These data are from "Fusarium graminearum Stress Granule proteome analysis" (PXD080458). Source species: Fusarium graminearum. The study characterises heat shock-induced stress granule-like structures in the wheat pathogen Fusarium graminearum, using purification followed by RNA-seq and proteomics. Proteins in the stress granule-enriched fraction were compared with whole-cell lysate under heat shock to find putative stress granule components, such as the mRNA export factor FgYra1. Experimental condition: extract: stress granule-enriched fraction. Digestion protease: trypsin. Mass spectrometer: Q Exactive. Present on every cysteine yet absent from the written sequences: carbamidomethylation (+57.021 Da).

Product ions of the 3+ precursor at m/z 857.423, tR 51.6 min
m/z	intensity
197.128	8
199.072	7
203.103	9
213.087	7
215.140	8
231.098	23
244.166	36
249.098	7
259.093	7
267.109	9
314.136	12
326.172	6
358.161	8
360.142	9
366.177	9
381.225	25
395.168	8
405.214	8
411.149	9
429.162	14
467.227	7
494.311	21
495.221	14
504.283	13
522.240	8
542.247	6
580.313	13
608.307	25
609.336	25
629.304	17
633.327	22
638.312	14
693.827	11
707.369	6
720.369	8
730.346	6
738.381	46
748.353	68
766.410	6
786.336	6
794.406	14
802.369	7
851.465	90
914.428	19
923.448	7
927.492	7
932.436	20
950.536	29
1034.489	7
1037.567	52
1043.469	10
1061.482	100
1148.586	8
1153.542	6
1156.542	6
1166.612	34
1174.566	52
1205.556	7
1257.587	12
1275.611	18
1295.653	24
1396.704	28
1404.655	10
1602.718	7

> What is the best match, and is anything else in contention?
{"KFEVEDPSEITEESVLEDLHPK": "99%"}

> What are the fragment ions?
internal IT-H2O (197.13) | internal TE-CO (203.10) | internal DP (213.09) | internal IT (215.14) | internal TE (231.10) | y2+ (244.17) | internal EE (259.09) | internal PSE (314.14) | internal EVE (358.16) | internal TEE (360.14) | internal DLH (366.18) | y3+ (381.23) | b3+ (405.21) | internal EDPS (429.16) | y4+ (494.31) | internal EDLH (495.22) | b4+ (504.28) | b9-H2O++ (522.24) | y5+ (609.34) | b11-H2O++ (629.30) | b5+ (633.33) | b11++ (638.31) | b12-H2O++ (693.83) | y6-H2O+ (720.37) | b6-H2O+ (730.35) | y6+ (738.38) | b6+ (748.35) | y7+ (851.47) | b8-H2O+ (914.43) | b8+ (932.44) | y8+ (950.54) | y9+ (1037.57) | b9-H2O+ (1043.47) | b9+ (1061.48) | y10+ (1166.61) | b10+ (1174.57) | b11+ (1275.61) | y11+ (1295.65) | y12+ (1396.70) | b12+ (1404.66) | b14-H2O+ (1602.72)

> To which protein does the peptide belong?
Twinfilin (FUG_LOCUS323944, A0A4E9E0N3, Gibberella zeae), residues 2249 to 2270; number of other genes with the same peptide: 1.